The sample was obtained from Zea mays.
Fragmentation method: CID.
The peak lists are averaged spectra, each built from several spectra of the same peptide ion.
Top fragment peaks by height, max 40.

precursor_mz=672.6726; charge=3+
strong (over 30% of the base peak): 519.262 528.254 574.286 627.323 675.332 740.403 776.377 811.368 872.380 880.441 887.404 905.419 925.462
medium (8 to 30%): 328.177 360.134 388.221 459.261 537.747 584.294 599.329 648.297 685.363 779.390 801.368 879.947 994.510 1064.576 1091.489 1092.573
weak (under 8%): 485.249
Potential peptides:
1. LDVAEVIGQWETTDAAAAR 99%
Formula: C87H138N24O31
Bonds covered: 11 of 18
Order not shown by the fragments: L1-V3, A4-E5, G8-Q9, A16-R19
Peak assignments:
- b3, 328.18
- y4, 388.22
- y5, 459.26
- b5, 528.25
- y10-NH3++, 537.75
- y6, 574.29
- a6, 599.33
- b6, 627.32
- y7, 675.33
- b7, 740.40
- y8, 776.38
- y9-H2O, 887.40
- y9, 905.42
- b9, 925.46
- y10, 1091.49